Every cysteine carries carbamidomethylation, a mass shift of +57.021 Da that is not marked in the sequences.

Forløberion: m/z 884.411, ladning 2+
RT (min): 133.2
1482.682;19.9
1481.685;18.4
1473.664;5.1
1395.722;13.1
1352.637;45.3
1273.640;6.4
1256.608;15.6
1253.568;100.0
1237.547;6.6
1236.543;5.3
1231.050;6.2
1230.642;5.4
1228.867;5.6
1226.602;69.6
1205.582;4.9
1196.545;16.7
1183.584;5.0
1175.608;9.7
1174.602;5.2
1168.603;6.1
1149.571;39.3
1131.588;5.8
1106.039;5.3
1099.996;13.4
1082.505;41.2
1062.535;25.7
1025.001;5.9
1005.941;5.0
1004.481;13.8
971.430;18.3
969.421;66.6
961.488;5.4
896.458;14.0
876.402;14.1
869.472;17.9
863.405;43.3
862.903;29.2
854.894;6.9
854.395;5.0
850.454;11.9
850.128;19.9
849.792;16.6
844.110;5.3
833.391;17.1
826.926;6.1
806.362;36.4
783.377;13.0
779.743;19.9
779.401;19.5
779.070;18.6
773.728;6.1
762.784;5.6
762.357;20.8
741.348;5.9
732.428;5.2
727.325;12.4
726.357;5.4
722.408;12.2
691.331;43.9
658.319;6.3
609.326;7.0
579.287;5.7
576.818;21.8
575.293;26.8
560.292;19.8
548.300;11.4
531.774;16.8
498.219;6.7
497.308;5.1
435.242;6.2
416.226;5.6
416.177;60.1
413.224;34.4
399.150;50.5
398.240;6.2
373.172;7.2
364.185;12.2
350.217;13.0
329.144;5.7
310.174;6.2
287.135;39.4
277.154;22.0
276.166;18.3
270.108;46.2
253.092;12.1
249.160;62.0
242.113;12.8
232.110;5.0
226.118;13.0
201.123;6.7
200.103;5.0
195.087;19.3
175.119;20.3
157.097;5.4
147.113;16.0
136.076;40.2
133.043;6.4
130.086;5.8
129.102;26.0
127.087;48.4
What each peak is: 136.076 is imm. Y, 175.119 is y1, 270.108 is b2-NH3, 276.166 is y2, 287.135 is b2, 399.150 is b3-NH3, 413.224 is y3, 416.177 is b3, 498.219 is b4-NH3, 560.292 is y4, 691.331 is y5, 741.348 is y12^2, 806.362 is y6, 969.421 is y7, 1082.505 is y8, 1196.545 is y9, 1236.543 is y10-NH3, 1237.547 is y10-NH3 isotope, 1253.568 is y10, 1352.637 is y11, 1481.685 is y12, 1482.682 is y12 isotope
Top hit: [+43.0058]-DKEVGNLYDMFHTR
Confidence: near certain
PTMs: carbamylation on the N-terminus; Matched intensity: 41%; Backbone bonds with an ion: 12 of 13; Measured neutral mass: 1766.807 Da; Order taken from the database: D1-K2

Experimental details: Species: Homo sapiens. Cleavage enzyme: trypsin. Which fragmentation method? HCD.